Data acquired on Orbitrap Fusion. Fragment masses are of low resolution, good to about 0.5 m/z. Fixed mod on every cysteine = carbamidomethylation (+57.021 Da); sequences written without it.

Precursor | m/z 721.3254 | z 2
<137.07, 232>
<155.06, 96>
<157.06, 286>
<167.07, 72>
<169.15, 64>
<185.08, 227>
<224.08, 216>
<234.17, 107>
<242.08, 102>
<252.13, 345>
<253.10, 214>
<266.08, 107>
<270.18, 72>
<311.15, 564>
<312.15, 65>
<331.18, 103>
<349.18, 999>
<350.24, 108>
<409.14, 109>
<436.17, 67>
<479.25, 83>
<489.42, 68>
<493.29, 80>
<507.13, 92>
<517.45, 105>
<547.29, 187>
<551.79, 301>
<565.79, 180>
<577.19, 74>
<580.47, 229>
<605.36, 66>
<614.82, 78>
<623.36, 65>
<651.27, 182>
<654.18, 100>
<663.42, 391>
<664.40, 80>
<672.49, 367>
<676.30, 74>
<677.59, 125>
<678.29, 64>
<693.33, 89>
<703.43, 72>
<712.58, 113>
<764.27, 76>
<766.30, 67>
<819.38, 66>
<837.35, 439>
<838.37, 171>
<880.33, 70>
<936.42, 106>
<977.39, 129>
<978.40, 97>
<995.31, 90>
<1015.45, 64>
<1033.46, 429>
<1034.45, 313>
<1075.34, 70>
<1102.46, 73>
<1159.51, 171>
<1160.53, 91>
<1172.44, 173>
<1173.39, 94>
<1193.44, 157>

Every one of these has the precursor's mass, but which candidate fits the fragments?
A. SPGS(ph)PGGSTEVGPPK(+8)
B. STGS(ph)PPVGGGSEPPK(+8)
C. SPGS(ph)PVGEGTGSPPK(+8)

C. Count the b and y ions that match: 10 for A, 5 for B and 15 for C.

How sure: 99%
Matched peaks:
137.07  y1-18
155.06  y1
157.06  a2
167.07  b2-18
185.08  b2
224.08  b3-18
234.17  y2-18
242.08  b3
252.13  y2
311.15  b4-98
331.18  y3-18
349.18  y3
350.24  y3 M+1
409.14  b4
436.17  y4
493.29  y5
507.13  b6-98
517.45  y11(2+)
551.79  y12-98(2+)
580.47  y13-98(2+)
605.36  b6
651.27  y7
672.49  precursor-98(2+)
678.29  y14(2+)
693.33  b8-98
712.58  precursor-18(2+)
819.38  y9-18
837.35  y9
838.37  y9 M+1
936.42  y10
995.31  b12-98
1015.45  y11-18
1033.46  y11
1034.45  y11 M+1
1075.34  b12-18
1102.46  y12-98
1159.51  y13-98
1160.53  y13-98 M+1
1172.44  b13-18
1173.39  b13-18 M+1